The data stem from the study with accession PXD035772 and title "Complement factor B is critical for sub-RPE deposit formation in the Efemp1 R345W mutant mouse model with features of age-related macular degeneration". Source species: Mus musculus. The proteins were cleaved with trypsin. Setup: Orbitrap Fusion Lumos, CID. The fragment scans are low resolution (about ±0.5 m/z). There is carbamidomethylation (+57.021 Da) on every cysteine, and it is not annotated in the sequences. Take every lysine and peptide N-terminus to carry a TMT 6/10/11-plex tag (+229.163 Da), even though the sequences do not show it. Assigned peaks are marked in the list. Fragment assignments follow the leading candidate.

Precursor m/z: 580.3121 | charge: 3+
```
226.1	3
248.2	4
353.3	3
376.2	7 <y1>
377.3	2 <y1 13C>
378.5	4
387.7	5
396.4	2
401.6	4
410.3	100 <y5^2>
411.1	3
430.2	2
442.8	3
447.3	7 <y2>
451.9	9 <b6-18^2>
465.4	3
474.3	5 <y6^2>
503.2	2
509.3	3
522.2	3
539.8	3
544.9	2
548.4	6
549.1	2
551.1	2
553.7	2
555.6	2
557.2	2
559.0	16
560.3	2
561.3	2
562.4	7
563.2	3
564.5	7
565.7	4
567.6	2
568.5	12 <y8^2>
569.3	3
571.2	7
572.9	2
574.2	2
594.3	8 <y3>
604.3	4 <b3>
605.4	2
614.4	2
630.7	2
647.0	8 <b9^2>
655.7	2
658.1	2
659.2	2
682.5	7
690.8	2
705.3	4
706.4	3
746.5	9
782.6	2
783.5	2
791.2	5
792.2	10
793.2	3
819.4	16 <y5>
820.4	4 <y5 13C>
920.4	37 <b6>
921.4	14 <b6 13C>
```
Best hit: NLM(ox)TSQPQM(ox)AK (99%)
Mods: oxidation on M3 and oxidation on M9; Formula: C67[13C]8H129N17[15N]2O23S2; Calculated monoisotopic mass: 1737.9159 Da; Explained intensity: 57%; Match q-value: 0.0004; Species: Mus musculus; Residues the ladder does not order: N1-M3, T4-S5, P7-Q8